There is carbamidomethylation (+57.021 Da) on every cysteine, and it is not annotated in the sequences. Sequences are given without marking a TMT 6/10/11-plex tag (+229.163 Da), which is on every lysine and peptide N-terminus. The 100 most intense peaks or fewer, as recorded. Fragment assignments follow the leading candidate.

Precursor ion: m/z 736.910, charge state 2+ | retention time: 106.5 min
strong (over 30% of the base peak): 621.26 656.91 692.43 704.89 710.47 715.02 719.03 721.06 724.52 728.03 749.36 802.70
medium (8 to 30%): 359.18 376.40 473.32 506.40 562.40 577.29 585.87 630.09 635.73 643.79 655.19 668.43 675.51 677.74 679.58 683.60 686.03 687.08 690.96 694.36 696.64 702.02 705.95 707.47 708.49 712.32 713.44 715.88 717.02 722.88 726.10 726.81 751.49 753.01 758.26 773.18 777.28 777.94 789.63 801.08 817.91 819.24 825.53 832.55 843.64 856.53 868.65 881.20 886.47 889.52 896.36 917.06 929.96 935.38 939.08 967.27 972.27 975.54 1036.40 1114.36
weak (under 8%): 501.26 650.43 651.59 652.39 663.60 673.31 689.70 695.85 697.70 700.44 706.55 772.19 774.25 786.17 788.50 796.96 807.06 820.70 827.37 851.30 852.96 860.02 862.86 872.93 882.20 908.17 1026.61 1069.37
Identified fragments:
749.36: y7
896.36: y8
506.40: b2
577.29: b3
724.52: b4
359.18: y3 or b1
728.03: precursor-18(2+)
Best match: EFAFPPPVSPR (fairly high)
Modifications: only the fixed ones | Molecular formula: C68[13C]4H106N15[15N]O17 | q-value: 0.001 | Species: Homo sapiens | Residues whose order the peaks leave open: E1-F2, P5-R11

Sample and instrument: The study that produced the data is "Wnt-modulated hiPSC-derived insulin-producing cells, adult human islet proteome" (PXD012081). organism=Homo sapiens. Sample conditions: run type: fraction series; material: hiPSC-derived pancreatic endocrine cells and adult pancreatic islets (mixed in TMT pool); extract: basic pH reversed-phase peptide fraction. The proteins were cleaved with trypsin. The fragmentation method was CID, and the measurements were made on Orbitrap Fusion. Fragment m/z values are accurate only to about 0.5.